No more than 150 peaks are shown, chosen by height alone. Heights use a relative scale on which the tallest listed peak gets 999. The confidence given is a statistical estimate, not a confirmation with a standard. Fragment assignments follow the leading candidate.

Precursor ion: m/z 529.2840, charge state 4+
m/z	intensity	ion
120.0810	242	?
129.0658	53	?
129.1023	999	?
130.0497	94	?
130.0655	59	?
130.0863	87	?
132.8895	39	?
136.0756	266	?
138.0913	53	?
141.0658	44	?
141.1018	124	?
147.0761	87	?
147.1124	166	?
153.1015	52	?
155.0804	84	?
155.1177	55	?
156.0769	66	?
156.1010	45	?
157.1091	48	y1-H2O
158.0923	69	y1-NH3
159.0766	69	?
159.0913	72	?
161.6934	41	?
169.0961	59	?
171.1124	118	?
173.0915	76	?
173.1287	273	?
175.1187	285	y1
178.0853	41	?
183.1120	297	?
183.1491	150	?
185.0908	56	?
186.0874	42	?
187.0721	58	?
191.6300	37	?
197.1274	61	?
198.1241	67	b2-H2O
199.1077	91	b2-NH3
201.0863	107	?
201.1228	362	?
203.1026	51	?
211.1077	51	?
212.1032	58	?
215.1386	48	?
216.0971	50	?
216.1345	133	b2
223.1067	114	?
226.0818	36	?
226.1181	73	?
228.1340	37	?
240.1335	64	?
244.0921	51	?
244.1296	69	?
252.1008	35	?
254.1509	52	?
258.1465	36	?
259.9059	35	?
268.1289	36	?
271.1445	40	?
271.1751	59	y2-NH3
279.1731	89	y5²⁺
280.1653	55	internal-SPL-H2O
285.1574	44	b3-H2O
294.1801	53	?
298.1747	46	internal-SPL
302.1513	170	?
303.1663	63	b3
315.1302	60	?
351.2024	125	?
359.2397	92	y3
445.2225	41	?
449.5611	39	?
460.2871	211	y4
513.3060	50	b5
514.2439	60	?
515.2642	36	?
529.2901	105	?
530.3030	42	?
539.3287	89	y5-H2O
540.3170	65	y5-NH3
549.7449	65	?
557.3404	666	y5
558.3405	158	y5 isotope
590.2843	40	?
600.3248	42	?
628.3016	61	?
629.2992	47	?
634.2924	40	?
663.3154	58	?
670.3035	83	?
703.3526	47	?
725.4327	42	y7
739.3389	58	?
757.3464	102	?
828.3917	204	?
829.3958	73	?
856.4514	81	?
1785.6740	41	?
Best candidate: SKSPLSASDKEATSPAPTAIR - 90%
Calculated mass: 2113.1015 Da
Precursor error: +2.5 ppm
Matched intensity: 25%
Bond coverage: 8 of 20
Precursor neutral mass: 2113.107 Da
Stretches of unproven order: S1-K2, P4-L5, S6-S14, P15-A16, A19-I20

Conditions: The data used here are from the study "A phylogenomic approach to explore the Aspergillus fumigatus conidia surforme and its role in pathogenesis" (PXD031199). Sample conditions: material: conidial surface peptides (trypsin shaving); medium: potato dextrose agar. The proteins had been digested by trypsin. The mass spectrometer used for acquisition was Q Exactive HF.